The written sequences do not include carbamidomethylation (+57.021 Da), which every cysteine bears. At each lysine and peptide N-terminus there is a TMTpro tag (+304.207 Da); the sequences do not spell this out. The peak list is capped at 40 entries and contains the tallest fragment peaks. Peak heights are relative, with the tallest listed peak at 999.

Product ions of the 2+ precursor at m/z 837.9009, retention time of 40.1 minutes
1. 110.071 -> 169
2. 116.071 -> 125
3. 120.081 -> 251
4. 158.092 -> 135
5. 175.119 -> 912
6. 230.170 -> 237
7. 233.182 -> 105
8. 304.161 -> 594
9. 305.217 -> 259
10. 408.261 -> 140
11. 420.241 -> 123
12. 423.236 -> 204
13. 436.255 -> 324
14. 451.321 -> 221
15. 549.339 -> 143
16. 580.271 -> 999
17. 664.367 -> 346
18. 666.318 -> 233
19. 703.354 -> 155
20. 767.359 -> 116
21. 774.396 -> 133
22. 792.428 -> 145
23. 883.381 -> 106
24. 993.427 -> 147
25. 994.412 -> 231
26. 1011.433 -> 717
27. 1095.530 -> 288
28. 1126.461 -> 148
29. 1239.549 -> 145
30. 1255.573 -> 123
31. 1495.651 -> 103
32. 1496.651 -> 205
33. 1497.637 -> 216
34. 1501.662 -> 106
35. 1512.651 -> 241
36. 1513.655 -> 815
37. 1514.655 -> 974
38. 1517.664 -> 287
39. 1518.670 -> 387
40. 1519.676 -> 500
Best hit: MLDQSTDFEER
ID confidence: very strong
Modifications: only the fixed ones | Theoretical neutral mass: 1673.7891 Da | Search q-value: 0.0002 | Protein's organism: Homo sapiens | Precursor neutral mass: 1673.787 Da
Identified fragments:
| m/z | ion |
|---|---|
| 120.08 | imm. F |
| 158.09 | y1-NH3 |
| 175.12 | y1 |
| 304.16 | y2 |
| 305.22 | intact tag |
| 408.26 | a1 |
| 436.26 | b1 |
| 549.34 | b2 |
| 580.27 | y4 |
| 664.37 | b3 |
| 792.43 | b4 |
| 883.38 | y7 |
| 993.43 | y8-H2O |
| 994.41 | y8-NH3 |
| 1011.43 | y8 |
| 1095.53 | b7 |
| 1126.46 | y9 |
| 1239.55 | y10 |

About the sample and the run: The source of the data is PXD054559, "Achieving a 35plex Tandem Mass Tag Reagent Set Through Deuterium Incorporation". The sample derives from Homo sapiens. Conditions of this sample: material: cells. For digestion, trypsin was used. Fragment ions were generated by HCD.